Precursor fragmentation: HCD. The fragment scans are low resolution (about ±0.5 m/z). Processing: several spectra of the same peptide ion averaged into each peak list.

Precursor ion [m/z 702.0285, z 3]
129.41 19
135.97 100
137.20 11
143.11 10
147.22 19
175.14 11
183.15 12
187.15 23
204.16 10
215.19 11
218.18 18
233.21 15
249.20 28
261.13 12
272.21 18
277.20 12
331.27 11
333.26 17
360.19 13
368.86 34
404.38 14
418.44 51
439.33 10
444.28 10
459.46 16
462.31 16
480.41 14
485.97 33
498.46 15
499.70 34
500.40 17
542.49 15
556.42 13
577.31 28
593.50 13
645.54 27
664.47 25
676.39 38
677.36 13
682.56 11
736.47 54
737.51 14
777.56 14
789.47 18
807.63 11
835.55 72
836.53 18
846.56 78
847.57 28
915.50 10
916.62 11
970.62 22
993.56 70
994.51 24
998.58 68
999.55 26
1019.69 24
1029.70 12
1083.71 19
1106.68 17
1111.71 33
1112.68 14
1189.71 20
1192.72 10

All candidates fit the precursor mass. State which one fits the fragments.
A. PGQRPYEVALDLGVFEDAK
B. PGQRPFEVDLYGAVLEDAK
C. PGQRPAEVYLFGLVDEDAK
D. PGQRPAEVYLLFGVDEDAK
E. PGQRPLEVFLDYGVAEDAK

Candidate C: PGQRPAEVYLFGLVDEDAK.

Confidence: 99%
What each peak is: [(135.97, "imm Y"), (147.22, "y1"), (218.18, "y2"), (333.26, "y3"), (368.86, "b7++"), (418.44, "b8++"), (439.33, "b4"), (444.28, "y4-H2O"), (462.31, "y4"), (499.70, "b9++"), (556.42, "b10++"), (577.31, "y5"), (676.39, "y6"), (677.36, "y6 13C"), (736.47, "b7"), (737.51, "b7 13C"), (789.47, "y7"), (835.55, "b8"), (836.53, "b8 13C"), (846.56, "y8"), (847.57, "y8 13C"), (970.62, "b18-H2O++ or a9"), (993.56, "y9"), (994.51, "y9 13C"), (998.58, "b9"), (999.55, "b9 13C"), (1106.68, "y10"), (1111.71, "b10"), (1112.68, "b10 13C")]